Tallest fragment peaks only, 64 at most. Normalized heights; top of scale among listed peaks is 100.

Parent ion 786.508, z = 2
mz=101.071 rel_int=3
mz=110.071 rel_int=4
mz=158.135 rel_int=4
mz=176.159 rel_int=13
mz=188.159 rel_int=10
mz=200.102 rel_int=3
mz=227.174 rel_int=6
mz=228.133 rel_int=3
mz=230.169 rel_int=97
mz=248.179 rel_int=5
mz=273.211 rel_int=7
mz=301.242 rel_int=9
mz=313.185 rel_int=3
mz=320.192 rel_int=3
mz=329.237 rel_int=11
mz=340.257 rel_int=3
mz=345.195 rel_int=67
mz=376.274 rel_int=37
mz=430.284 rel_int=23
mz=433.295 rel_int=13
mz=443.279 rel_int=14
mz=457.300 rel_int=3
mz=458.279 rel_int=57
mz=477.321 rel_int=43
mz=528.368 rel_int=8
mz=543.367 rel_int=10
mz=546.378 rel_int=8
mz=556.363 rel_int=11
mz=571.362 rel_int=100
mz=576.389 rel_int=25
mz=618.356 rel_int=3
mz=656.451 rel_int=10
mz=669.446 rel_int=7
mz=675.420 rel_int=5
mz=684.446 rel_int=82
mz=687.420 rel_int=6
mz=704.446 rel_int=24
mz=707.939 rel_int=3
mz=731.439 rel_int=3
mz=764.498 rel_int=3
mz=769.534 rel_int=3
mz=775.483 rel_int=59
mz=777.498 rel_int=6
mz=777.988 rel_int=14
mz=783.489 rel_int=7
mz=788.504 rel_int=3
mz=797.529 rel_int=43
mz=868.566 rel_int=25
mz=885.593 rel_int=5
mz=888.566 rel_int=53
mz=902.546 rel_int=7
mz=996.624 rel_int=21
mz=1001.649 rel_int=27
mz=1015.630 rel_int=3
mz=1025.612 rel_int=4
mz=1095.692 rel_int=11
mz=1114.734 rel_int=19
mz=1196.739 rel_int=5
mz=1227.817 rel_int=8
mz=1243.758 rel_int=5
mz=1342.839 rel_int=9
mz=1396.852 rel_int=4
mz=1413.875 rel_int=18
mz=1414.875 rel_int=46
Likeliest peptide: (+229.16)-DILIIAQVTK(+229.16)
Reliability: secure
Close rivals: none close
PTMs: a TMT 6/10/11-plex tag on the N-terminus and a TMT 6/10/11-plex tag on K10; Theoretical neutral mass: 1571.0064 Da; Cleavages seen: 9 of 9; Protein match: protein-tyrosine-phosphatase (NEMVEDRAFT_v1g205787, A7S2I3); Neutral mass: 1571.001 Da
Fragment assignments: y1 +K(+229.16) at 376.274, y2 +T at 477.321, y3 +V at 576.389, y4 +Q at 704.446, y5 +A at 775.483, y6 +I at 888.566, y7 +I at 1001.649, y8 +L at 1114.734, y9 +I at 1227.817, b1 +(+229.16)-D at 345.195, b2 +I at 458.279, b3 +L at 571.362, b4 +I at 684.446, b5 +I at 797.529, b6 +A at 868.566, b7 +Q at 996.624, b8 +V at 1095.692, b9 +T at 1196.739, y4-17 at 687.420, a2 at 430.284, a3 at 543.367, a4 at 656.451, a5 at 769.534, precursor-18^2 at 777.498, precursor-17^2 at 777.988, int AQ at 200.102, int IL at 227.174, int QV at 228.133, int IAQ at 313.185, int ILI at 340.257, immonium Q at 101.071, whole tag at 230.169

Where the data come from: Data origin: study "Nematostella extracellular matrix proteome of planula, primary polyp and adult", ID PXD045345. Organism(s): Nematostella vectensis. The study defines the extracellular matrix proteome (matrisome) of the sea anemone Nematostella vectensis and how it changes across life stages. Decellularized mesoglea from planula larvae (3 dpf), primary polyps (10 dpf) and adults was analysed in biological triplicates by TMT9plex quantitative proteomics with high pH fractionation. Experimental condition: material: decellularized mesoglea (extracellular matrix). enzyme=trypsin. Measurements were performed with Q Exactive as the instrument.